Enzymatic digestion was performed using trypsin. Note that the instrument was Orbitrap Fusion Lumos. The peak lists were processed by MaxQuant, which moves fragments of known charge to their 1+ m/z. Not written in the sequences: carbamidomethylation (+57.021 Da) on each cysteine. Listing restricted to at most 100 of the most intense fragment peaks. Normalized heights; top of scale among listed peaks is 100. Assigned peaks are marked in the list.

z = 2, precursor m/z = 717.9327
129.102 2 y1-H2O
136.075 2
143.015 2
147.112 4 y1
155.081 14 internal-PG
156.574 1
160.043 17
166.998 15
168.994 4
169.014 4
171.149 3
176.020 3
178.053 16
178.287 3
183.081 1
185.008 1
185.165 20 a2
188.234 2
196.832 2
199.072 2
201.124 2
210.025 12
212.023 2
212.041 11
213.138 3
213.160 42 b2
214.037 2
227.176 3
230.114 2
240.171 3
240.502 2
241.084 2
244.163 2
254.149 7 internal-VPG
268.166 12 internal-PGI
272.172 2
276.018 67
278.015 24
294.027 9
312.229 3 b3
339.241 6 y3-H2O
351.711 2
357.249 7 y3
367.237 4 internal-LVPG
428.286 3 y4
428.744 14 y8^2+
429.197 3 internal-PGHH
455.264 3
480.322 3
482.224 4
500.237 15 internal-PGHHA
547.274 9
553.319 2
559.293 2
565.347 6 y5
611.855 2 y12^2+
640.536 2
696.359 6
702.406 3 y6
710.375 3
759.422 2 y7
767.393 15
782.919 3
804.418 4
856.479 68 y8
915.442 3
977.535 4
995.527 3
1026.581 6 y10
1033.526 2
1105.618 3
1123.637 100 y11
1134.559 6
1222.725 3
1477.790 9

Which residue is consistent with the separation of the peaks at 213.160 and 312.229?
The gap comes to 99.069. The residue that fits is valine (V), residue mass 99.068.

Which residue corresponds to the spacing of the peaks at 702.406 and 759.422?
The residue matching the gap of 57.016 is glycine (G), residue mass 57.021.

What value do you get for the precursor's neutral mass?
1433.851 Da, which is the difference m/z − 1.00728 multiplied by 2.

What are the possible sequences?
  VLVPGIPGHHAPIK | secure, 99%

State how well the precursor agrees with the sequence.
Referenced to the computed m/z of 717.9326, the error is +0.1 ppm.

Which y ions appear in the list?
y1, y3, y4, y5, y6, y7, y8, y10, y11 and y12.